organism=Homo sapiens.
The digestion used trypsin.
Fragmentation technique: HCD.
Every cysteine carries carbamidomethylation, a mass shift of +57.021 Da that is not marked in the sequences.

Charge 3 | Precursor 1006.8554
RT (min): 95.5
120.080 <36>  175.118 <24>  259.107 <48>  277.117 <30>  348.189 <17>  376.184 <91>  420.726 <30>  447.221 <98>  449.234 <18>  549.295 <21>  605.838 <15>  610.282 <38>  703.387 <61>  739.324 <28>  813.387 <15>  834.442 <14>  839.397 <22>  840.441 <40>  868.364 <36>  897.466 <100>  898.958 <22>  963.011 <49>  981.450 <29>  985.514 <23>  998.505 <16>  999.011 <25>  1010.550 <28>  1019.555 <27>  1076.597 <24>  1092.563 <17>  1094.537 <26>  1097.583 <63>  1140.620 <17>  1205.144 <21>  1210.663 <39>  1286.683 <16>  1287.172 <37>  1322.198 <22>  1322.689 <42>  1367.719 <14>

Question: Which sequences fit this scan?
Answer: [Acetyl]-SFVAYEELIKEGDTAILSLGHGAMVAVR, probability 0.99

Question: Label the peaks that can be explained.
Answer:
120.080: imm. F
175.118: y1
259.107: b2-H2O
277.117: b2
348.189: a3
376.184: b3
420.726: y8^2
447.221: b4
449.234: y9^2
549.295: y11^2
605.838: y12^2
610.282: b5
703.387: y7
739.324: b6
834.442: y17^2
839.397: b15-H2O^2
840.441: y8
868.364: b7
897.466: y9
898.958: y18^2
963.011: y19^2
981.450: b8
1010.550: y10
1019.555: y20^2
1094.537: b9
1097.583: y11
1140.620: y22^2
1205.144: y23^2
1210.663: y12
1322.198: y25^2
1322.689: y25^2 M+1